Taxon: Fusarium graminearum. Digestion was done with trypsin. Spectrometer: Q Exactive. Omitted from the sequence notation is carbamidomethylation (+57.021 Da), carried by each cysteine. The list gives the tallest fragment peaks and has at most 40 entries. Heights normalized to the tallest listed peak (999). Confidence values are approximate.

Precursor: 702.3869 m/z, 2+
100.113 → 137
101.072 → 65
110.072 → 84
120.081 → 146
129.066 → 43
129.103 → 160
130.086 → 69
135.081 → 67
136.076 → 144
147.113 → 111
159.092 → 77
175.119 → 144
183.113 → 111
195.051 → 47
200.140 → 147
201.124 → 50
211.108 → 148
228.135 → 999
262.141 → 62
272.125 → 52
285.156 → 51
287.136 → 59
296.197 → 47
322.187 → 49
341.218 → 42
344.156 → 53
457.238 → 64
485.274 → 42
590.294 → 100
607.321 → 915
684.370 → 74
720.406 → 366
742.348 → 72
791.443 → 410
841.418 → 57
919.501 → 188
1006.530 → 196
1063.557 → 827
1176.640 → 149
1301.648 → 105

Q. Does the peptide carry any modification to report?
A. No modification to report.

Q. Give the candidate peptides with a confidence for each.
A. LNIGSQALPSTFR - 99%

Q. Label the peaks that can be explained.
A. 101.072 = imm. Q | 120.081 = imm. F | 175.119 = y1 | 200.140 = a2 | 211.108 = b2-NH3 | 228.135 = b2 | 285.156 = int NIG | 287.136 = int SQA | 322.187 = y2 | 341.218 = b3 | 344.156 = int GSQA | 485.274 = b5 | 590.294 = y5-NH3 | 607.321 = y5 | 684.370 = b7 | 720.406 = y6 | 791.443 = y7 | 919.501 = y8 | 1006.530 = y9 | 1063.557 = y10 | 1176.640 = y11

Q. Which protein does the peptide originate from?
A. Nuclear pore complex component (MDCFG202_LOCUS342253, A0A9N8RHH8, Gibberella zeae), residues 166 to 178 (other genes whose proteins hold it: 1).

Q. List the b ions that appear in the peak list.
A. b2, b3, b5 and b7.

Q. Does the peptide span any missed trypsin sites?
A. The peptide contains none.